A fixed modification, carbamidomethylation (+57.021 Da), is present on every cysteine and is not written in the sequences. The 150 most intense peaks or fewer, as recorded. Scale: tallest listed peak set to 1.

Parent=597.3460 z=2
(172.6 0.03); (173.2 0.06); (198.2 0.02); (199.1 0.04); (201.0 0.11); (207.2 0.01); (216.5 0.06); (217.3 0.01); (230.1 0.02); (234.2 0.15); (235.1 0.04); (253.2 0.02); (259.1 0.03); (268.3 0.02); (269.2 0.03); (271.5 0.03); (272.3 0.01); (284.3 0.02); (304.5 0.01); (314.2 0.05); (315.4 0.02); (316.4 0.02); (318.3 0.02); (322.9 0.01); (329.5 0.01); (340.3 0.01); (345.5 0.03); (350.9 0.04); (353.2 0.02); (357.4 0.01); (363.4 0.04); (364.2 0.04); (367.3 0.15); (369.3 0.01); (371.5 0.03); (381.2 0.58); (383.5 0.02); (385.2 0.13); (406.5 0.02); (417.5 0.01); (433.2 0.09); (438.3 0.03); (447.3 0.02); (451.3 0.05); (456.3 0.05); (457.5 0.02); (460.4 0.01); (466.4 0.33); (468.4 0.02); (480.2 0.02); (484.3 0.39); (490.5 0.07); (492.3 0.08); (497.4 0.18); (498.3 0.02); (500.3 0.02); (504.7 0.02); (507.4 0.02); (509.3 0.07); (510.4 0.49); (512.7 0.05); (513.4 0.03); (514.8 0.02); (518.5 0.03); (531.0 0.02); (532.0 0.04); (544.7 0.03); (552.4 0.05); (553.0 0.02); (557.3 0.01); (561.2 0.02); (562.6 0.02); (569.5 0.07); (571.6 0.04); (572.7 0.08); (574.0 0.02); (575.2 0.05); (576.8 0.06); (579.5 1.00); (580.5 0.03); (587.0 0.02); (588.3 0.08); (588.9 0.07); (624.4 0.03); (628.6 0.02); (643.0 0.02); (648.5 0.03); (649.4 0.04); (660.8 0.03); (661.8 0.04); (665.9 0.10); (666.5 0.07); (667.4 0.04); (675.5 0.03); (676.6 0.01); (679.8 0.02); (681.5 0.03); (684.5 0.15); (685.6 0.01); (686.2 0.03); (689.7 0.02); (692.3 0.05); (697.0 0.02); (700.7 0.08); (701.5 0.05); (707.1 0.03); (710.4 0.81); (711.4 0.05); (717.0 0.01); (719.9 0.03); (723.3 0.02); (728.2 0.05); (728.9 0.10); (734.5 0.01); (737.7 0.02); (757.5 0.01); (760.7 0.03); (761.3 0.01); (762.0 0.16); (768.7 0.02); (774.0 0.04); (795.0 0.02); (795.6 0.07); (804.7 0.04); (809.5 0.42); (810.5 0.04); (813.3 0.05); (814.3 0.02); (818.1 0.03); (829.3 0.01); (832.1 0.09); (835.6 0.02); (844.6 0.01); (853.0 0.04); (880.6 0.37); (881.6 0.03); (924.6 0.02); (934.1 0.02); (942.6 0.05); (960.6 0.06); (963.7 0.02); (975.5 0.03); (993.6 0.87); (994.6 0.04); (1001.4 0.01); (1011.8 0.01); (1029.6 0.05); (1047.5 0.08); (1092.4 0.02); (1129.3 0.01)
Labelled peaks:
- 234.2: y2 +SK
- 381.2: y3 +F
- 510.4: y4 +E
- 710.4: y6 +LS
- 809.5: y7 +V
- 880.6: y8 +A
- 993.6: y9 +L
- 497.4: y9^2
- 201.0: b2 +TV
- 314.2: b3 +L
- 385.2: b4 +A
- 484.3: b5 +V
- 684.5: b7 +LS
- 960.6: b9 +EF
- 1047.5: b10 +S
- 364.2: y3-NH3
- 367.3: b4-H2O
- 466.4: b5-H2O
- 579.5: b6-H2O
- 666.5: b7-H2O
- 795.6: b8-H2O
- 942.6: b9-H2O
- 1029.6: b10-H2O
- 173.2: a2
- 588.3: precursor-H2O^2
- 580.5: b6-H2O+i
- 685.6: b7+i
- 711.4: y6+i
- 810.5: y7+i
- 881.6: y8+i
- 994.6: y9+i
Best hit: TVLAVLSEFSK
Conf.: 0.98
Modifications: none
Calculated mass: 1192.6703 Da
Precursor mass error: +5.9 ppm
Bond coverage: 8 of 10
Protein's organism: Rhizobium leguminosarum
Observed mass: 1192.677 Da

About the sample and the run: The sample: material: root nodule bacteroids. Digestion: trypsin. Run on LTQ Orbitrap, fragmented with CID. Fragment tolerance: 0.5 m/z.